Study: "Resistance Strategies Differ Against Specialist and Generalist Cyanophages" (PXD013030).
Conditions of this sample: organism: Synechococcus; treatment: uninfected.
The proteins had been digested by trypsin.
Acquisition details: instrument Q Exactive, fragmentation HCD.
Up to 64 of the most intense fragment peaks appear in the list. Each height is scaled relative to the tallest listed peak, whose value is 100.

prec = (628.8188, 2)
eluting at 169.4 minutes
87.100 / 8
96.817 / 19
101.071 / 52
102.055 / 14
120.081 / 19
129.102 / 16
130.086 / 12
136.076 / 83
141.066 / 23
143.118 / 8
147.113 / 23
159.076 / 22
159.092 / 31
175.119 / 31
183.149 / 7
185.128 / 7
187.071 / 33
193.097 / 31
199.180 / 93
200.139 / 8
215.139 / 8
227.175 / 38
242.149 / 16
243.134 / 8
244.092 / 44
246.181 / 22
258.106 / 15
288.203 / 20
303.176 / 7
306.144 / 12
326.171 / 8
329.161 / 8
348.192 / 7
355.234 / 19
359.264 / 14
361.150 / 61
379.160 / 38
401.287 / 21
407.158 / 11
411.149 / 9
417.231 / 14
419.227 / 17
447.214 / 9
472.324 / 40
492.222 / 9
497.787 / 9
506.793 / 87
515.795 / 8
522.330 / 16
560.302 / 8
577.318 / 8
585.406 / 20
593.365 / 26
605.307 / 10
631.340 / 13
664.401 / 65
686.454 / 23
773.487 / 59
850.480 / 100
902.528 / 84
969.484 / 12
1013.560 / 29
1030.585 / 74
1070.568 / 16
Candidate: ADGYWAAYIVK
Chance of being right: 99%
Modifications: none
Molecular formula: C61H85N13O16
Error: -0.5 ppm
Matched intensity: 38%
Bond coverage: 9 of 10
Precursor neutral mass: 1255.623 Da
Order not shown by the fragments: A1-D2
Fragment assignments: y1-H2O at 129.102, y1-NH3 at 130.086, immonium Y at 136.076, y1 at 147.113, a2 at 159.076, immonium W at 159.092, b2 at 187.071, b3 at 244.092, y2 at 246.181, int AAY at 306.144, int WAA at 329.161, int AYI at 348.192, y3 at 359.264, a4 at 379.160, b4 at 407.158, y7-NH3++ at 417.231, int AAYI at 419.227, int YWAA at 492.222, y4 at 522.330, y5 at 593.365, y6 at 664.401, y7 at 850.480, y9 at 1070.568
Likely co-fragmented peptide: LLQESTLALLR (2+, m/z 628.88): y1 at 175.119, b2 at 227.175, y2 at 288.203, b3 at 355.234, y3 at 401.287, y4 at 472.324, y5 at 585.406, y6 at 686.454, y7 at 773.487, y8 at 902.528, y9 at 1030.585